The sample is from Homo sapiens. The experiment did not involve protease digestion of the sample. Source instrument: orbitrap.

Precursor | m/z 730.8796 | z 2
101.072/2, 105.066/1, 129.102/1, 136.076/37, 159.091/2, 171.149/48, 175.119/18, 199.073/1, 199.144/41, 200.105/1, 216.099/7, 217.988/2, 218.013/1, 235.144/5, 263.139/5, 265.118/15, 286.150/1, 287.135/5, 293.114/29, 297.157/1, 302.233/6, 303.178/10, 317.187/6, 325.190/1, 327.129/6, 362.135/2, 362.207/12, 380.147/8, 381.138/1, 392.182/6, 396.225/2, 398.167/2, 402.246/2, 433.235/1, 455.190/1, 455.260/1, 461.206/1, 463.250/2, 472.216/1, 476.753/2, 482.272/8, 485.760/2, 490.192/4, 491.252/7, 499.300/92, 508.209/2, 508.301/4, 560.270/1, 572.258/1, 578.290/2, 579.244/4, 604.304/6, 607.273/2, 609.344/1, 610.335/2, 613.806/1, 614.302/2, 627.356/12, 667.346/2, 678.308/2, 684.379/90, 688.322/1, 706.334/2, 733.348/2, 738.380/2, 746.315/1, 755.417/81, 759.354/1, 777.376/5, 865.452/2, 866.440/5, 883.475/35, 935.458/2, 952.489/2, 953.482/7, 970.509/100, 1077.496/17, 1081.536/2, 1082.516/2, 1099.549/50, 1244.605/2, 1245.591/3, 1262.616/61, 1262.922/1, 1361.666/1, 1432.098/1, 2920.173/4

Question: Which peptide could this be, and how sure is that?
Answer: VVYESQAGQPVQR (prob. 99%)

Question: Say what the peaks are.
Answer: {"101.07": "imm. Q", "136.08": "imm. Y", "171.15": "a2+", "175.12": "y1+", "199.14": "b2+", "200.11": "int(QA)", "216.10": "int(SQ)", "235.14": "int(VY-CO)", "263.14": "int(VY)", "265.12": "int(YE-CO)", "286.15": "y2-NH3+", "287.14": "int(SQA)", "293.11": "int(YE)", "303.18": "y2+", "325.19": "int(QPV)", "362.14": "int(YES-H2O)", "362.21": "b3+", "380.15": "int(YES)", "392.18": "int(VYE)", "402.25": "y3+", "476.75": "y9-H2O++", "482.27": "y4-NH3+", "485.76": "y9++", "491.25": "b4+", "499.30": "y4+", "560.27": "b5-H2O+", "610.34": "y5-NH3+", "627.36": "y5+", "667.35": "y6-NH3+", "684.38": "y6+", "755.42": "y7+", "777.38": "b7+", "883.48": "y8+", "952.49": "y9-H2O+", "953.48": "y9-NH3+", "970.51": "y9+", "1081.54": "y10-H2O+", "1082.52": "y10-NH3+", "1099.55": "y10+", "1244.61": "y11-H2O+", "1245.59": "y11-NH3+", "1262.62": "y11+"}

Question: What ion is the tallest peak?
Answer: It is y9+ at m/z 970.509: the last 9 residues (SQAGQPVQR), charge 1+.